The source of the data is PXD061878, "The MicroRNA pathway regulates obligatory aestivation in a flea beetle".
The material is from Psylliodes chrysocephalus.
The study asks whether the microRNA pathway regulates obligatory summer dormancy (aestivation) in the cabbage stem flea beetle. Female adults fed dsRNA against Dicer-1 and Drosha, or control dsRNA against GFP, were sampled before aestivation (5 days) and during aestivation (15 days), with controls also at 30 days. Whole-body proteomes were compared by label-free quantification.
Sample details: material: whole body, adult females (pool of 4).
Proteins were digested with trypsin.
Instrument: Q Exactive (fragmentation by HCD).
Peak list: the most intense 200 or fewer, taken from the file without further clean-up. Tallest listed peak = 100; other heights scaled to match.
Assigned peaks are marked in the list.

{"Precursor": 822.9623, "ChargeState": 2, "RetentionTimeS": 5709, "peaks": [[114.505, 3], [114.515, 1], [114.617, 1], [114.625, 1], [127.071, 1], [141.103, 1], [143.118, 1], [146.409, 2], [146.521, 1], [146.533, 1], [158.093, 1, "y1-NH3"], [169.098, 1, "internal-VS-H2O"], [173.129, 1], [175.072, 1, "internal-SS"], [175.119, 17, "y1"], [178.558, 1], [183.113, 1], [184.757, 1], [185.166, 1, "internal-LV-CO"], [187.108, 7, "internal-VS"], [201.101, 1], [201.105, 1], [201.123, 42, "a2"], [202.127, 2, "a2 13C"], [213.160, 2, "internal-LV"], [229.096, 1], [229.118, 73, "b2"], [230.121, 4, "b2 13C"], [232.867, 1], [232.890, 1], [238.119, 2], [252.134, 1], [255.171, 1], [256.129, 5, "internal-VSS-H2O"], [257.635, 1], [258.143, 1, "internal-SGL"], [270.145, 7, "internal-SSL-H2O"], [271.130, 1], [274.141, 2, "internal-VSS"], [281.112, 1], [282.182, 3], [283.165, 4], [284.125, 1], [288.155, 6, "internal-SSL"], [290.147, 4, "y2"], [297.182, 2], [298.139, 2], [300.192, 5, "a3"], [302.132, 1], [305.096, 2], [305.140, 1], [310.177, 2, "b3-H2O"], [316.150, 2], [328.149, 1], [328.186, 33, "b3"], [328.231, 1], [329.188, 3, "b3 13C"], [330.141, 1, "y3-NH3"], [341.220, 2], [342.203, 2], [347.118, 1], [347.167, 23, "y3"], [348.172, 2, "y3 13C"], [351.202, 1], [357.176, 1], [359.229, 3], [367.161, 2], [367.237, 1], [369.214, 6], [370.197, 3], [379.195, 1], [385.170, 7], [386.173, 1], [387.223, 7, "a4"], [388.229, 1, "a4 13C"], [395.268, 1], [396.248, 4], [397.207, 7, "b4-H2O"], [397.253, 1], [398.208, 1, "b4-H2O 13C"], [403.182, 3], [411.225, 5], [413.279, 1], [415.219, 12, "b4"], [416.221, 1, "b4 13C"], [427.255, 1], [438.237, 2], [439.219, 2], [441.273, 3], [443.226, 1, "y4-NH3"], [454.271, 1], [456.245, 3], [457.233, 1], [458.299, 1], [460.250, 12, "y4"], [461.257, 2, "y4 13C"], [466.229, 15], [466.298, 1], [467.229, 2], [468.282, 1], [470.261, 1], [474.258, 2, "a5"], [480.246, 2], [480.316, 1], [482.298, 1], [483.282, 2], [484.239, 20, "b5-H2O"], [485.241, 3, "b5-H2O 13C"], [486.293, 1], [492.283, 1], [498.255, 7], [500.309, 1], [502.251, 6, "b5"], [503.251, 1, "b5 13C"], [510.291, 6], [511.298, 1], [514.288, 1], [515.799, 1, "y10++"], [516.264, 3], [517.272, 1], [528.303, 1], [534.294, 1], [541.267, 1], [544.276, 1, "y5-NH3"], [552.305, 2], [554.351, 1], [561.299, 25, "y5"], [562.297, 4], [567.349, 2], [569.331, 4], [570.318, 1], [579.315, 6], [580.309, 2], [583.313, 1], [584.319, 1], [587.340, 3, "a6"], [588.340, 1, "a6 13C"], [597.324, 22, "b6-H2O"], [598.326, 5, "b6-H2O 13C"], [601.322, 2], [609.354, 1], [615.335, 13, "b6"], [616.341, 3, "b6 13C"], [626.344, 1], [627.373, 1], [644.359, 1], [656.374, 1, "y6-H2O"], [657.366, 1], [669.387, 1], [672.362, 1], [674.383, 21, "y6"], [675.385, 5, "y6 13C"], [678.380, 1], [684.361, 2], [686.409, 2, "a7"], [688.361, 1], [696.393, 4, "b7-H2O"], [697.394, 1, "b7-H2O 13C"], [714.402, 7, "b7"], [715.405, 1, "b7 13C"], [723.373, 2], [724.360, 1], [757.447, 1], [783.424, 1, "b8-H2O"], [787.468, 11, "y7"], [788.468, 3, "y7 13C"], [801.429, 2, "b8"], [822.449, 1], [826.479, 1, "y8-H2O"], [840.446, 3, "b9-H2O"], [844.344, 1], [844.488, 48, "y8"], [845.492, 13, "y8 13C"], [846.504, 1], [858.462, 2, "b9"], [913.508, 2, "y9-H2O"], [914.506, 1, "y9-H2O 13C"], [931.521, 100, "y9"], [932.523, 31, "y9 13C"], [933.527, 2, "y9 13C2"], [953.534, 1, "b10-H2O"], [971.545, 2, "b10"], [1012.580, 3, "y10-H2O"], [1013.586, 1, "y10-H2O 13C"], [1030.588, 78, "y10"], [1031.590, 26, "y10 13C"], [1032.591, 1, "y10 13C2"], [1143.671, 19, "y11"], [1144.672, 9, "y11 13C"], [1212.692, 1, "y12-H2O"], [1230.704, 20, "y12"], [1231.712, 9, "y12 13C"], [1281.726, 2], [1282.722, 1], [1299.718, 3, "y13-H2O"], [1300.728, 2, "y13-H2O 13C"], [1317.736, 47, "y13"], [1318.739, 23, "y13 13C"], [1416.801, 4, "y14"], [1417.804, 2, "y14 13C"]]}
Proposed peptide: DLVSSLVSGLLTIGDR
Estimated probability: 99%
Next best: none
Modifications: none
Calculated monoisotopic mass: 1643.9094 Da
Matched intensity: 84%
Protein: ATP-citrate synthase (PSYICH_LOCUS3022, A0A9P0CK62)
Protein positions: 917-932
Observed mass: 1643.910 Da